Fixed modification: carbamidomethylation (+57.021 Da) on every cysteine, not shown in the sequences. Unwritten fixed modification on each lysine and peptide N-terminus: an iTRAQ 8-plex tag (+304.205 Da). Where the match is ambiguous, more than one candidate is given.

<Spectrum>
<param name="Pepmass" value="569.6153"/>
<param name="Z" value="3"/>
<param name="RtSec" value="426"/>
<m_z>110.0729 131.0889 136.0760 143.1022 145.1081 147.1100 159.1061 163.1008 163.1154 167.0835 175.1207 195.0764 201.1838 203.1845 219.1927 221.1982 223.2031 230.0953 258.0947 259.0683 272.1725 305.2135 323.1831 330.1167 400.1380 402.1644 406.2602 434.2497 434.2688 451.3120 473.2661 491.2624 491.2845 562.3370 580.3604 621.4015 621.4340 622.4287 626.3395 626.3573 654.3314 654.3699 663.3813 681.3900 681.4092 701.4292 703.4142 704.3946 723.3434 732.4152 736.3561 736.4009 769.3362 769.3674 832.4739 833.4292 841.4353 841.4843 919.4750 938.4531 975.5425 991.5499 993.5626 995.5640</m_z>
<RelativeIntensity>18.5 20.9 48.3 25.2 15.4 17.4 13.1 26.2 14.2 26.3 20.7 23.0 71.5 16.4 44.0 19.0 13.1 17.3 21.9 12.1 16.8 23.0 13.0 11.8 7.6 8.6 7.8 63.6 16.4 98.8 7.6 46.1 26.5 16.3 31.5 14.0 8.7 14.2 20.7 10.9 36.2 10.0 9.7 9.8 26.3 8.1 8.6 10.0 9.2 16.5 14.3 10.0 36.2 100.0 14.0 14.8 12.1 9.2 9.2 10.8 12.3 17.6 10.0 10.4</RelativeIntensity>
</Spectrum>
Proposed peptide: EGYDPCTEK
Conf.: 99%
Other possibilities: none found
Mods: only the fixed ones
Molecular formula: C59[13C]14H115N17[15N]2O25S
Calculated monoisotopic mass: 1705.8443 Da
Precursor error: -11.8 ppm
Matched intensity: 37%
Cleavages seen: 8 of 8
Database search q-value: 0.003
Measured neutral mass: 1705.824 Da
Peptide ends: one end was not made by the enzyme
Annotated peaks: immonium Y 136.0760, tag ion 305.2135, a1+ 406.2602, b1+ 434.2497, y1+ 451.3120, b2-H2O+ 473.2661, b2+ 491.2845, y2+ 580.3604, a3+ 626.3395, b3+ 654.3314, y3+ 681.4092, b4+ 769.3674, y4+ 841.4353

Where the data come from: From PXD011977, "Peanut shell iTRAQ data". The sample was sourced from Arachis hypogaea. Proteins were subjected to digestion with trypsin. The instrument used was TripleTOF 5600.